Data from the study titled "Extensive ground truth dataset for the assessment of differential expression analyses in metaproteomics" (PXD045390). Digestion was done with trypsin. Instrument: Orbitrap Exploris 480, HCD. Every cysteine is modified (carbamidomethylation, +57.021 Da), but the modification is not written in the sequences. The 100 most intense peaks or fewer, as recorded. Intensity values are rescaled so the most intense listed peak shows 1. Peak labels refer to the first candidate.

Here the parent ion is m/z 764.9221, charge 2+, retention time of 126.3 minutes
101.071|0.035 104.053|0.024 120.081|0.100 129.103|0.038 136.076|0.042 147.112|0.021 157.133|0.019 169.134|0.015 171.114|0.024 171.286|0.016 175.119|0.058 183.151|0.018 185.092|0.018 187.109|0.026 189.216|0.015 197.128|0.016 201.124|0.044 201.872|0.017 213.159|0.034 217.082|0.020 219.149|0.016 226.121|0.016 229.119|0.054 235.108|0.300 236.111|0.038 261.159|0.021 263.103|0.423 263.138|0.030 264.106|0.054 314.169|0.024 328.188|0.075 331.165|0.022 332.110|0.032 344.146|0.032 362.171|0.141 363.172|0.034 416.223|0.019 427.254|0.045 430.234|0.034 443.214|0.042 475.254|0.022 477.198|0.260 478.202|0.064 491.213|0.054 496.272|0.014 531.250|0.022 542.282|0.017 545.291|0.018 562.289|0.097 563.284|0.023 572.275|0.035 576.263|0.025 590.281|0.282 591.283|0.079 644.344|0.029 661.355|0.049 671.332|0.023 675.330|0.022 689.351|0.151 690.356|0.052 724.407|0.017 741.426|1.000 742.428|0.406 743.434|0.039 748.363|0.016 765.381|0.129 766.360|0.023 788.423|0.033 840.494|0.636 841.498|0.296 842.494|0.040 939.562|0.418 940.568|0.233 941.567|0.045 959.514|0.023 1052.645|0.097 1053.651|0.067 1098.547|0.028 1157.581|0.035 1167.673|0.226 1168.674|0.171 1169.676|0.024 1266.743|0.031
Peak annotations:
- 175.12: y(1) +R
- 741.43: y(6)
- 840.49: y(7) +V
- 939.56: y(8) +V
- 1052.65: y(9) +L
- 1167.67: y(10) +D
- 1266.74: y(11) +V
- 263.10: b(2) +DF
- 362.17: b(3) +V
- 477.20: b(4) +D
- 590.28: b(5) +L
- 689.35: b(6) +V
- 788.42: b(7) +V
- 572.28: b(5)-H2O
- 235.11: a(2)
- 562.29: a(5)
- 661.36: a(6)
- 169.13: int VP-CO
- 197.13: int VP
- 201.12: int DL-CO
- 213.16: int LV
- 229.12: int DL
- 328.19: int VDL
- 427.25: int VDLV
- 475.25: int FVDL
- 101.07: immonium Q
- 120.08: immonium F
- 236.11: a(2) isotope
- 264.11: b(2) isotope
- 363.17: b(3) isotope
- 478.20: b(4) isotope
- 591.28: b(5) isotope
- 690.36: b(6) isotope
- 742.43: y(6) isotope
- 743.43: y(6) 2nd isotope
- 841.50: y(7) isotope
- 842.49: y(7) 2nd isotope
- 940.57: y(8) isotope
- 941.57: y(8) 2nd isotope
- 1053.65: y(9) isotope
- 1168.67: y(10) isotope
- 1169.68: y(10) 2nd isotope
Peptide call: DFVDLVVPVLQER - 0.99
Modifications: none; Formula: C70H113N17O21; Calculated mass: 1527.8297 Da; Error: -0.0 ppm; Matched intensity: 85%; Bonds covered: 7 of 12; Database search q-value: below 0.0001; Observed mass: 1527.830 Da; Stretches of unproven order: D1-F2, P8-E12